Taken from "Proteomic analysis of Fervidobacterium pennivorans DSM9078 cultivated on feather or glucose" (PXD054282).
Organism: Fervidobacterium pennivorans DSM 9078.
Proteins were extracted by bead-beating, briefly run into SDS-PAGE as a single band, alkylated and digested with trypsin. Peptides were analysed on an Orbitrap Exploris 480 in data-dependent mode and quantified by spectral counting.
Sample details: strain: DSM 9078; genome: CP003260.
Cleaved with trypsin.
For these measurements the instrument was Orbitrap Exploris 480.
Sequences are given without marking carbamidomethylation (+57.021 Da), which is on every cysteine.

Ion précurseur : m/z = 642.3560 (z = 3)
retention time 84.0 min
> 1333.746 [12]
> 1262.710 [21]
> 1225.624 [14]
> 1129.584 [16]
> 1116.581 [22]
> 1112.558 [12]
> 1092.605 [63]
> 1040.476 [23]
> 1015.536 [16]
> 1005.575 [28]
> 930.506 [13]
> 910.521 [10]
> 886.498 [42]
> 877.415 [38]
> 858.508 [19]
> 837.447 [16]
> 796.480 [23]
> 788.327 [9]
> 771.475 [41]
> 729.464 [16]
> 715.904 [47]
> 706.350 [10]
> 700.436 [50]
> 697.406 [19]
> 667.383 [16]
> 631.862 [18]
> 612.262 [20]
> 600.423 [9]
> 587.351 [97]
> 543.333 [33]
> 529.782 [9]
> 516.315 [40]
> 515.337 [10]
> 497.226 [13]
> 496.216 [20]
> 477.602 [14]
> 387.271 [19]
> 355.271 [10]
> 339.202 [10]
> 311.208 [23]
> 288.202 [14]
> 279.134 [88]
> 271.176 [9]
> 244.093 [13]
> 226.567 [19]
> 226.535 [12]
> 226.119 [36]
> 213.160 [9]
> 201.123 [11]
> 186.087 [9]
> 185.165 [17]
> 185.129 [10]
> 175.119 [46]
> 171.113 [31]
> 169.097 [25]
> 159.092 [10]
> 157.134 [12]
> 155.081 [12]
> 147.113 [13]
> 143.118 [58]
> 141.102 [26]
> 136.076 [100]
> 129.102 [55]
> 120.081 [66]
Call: KIIGMPGVNEDALAEVLR
Probability: 0.99
Mods: none
Formula: C84H145N23O26S
Monoisotopic mass: 1924.0452 Da
Mass error: +0.5 ppm
Explained intensity: 33%
Bonds covered: 13 of 17
Protein: phosphoenolpyruvate carboxykinase (ATP) (Ferpe_1804, H9UEB4)
Location: 90-107
Protein's organism: Fervidobacterium pennivorans
Observed mass: 1924.046 Da
Residues whose order the peaks leave open: K1-I3, G4-M5, P6-G7
Fragment ions:
mz,ion
175.119,y1
288.202,y2
387.271,y3
516.315,y4
587.351,y5
700.436,y6
771.475,y7
886.498,y8
1015.536,y9
1129.584,y10
355.271,b3
543.333,b5
697.406,b7
796.480,b8
910.521,b9
1225.624,b12
271.176,y2-NH3
1112.558,y10-NH3
515.337,a5
612.262,PGVNED internal